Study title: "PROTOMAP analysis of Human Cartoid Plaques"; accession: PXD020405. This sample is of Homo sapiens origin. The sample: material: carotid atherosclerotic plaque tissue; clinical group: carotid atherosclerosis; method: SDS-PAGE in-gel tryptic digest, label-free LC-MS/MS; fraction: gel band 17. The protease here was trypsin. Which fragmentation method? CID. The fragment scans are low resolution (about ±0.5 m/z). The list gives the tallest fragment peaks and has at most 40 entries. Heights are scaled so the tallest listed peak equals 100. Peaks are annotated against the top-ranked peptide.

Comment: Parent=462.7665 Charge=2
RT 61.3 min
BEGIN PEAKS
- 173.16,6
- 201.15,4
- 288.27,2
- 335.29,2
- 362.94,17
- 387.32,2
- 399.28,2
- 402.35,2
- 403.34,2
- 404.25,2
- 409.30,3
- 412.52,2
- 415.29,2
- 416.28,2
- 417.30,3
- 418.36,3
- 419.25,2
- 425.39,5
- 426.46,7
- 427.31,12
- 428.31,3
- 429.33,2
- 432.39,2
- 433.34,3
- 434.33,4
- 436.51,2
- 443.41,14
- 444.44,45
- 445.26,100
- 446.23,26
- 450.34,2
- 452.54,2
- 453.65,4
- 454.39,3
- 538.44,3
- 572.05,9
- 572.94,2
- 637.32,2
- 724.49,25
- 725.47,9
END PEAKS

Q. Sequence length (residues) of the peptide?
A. A total of 8 residues.

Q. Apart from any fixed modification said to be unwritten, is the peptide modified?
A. No reportable modification.

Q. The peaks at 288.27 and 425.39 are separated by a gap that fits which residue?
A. Measured gap 137.12 versus residue mass 137.06: a match to histidine (H).

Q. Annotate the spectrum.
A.
288.27 y2
425.39 y3
724.49 y6
362.94 y6²⁺
201.15 b2
173.16 a2
725.47 y6 isotope

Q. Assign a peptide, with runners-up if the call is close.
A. SLGLEHLR, probability 95%

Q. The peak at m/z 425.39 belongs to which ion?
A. At m/z 425.39: y3, corresponding to the last 3 residues (HLR), charge 1+.

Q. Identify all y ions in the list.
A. y2, y3 and y6.

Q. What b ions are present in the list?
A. b2.